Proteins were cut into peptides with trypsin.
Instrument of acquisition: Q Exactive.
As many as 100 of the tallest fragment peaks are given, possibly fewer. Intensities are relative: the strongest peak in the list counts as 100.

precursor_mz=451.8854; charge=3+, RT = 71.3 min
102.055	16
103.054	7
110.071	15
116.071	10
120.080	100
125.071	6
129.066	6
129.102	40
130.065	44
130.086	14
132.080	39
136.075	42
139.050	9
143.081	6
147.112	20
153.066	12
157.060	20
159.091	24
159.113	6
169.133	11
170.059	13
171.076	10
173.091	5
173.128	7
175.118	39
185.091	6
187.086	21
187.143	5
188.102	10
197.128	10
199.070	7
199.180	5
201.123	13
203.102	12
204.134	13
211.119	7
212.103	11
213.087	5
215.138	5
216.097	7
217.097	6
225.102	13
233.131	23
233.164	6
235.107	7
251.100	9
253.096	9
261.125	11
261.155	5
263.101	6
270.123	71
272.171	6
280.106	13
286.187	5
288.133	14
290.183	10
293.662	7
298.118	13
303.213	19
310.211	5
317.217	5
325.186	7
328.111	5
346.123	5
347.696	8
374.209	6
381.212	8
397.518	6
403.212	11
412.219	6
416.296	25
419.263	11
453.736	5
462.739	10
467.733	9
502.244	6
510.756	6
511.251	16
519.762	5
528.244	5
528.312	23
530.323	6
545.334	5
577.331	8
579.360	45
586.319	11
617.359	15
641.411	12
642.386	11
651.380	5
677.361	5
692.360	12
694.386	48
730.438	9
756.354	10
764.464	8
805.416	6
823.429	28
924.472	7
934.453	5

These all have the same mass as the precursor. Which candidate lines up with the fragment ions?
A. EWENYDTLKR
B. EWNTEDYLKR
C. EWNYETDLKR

Answer: B
b and y ions matched to peaks: 4 for A, 12 for B and 7 for C.

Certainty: 0.99
Fragment matches: 102.055 a1 | 136.075 imm(Y) | 159.091 imm(W) | 175.118 y1 | 286.187 y2-NH3 | 288.133 a2 | 290.183 y4++ | 298.118 b2-H2O | 303.213 y2 | 328.111 internal TED-H2O | 346.123 internal TED | 347.696 y5++ | 403.212 y6-H2O++ | 412.219 y6++ | 416.296 y3 | 453.736 y7-H2O++ | 462.739 y7++ | 510.756 y8-H2O++ | 511.251 y8-NH3++ | 519.762 y8++ | 579.360 y4 | 677.361 y5-NH3 | 694.386 y5 | 805.416 y6-H2O | 823.429 y6 | 924.472 y7